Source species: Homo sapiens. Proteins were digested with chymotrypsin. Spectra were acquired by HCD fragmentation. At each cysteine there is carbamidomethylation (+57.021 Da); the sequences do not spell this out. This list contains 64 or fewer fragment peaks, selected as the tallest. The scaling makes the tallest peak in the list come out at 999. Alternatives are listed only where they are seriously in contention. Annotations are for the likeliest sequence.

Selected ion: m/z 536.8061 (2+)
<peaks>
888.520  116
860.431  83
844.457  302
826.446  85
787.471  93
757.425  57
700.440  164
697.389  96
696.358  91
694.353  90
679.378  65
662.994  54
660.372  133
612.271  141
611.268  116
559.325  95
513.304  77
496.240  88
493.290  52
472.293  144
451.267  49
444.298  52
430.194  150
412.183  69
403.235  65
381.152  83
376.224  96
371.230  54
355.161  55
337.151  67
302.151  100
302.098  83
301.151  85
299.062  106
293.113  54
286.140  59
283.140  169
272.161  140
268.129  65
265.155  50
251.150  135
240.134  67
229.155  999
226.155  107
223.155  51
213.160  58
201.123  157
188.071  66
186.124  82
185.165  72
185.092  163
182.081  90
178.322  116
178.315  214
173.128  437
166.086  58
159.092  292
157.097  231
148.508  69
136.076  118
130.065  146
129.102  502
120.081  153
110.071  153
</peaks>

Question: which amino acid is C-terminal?
It is leucine or isoleucine (L/I).

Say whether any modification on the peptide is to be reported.
The answer is no.

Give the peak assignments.
229.155 [y2], 376.224 [y3], 700.440 [y6], 787.471 [y7], 888.520 [y8], 493.290 [y9 2+], 185.092 [b2], 286.140 [b3], 697.389 [b7], 844.457 [b8], 268.129 [b3-H2O], 355.161 [b4-H2O], 679.378 [b7-H2O], 826.446 [b8-H2O], 157.097 [a2], 472.293 [PKVF internal], 120.081 [imm(F)]

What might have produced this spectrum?
SPTSPKVFPL
Confidence in the match: almost certain

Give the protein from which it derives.
Immunoglobulin alpha-2 heavy chain (P0DOX2), residues 117 to 126; number of other genes with the same peptide: 2.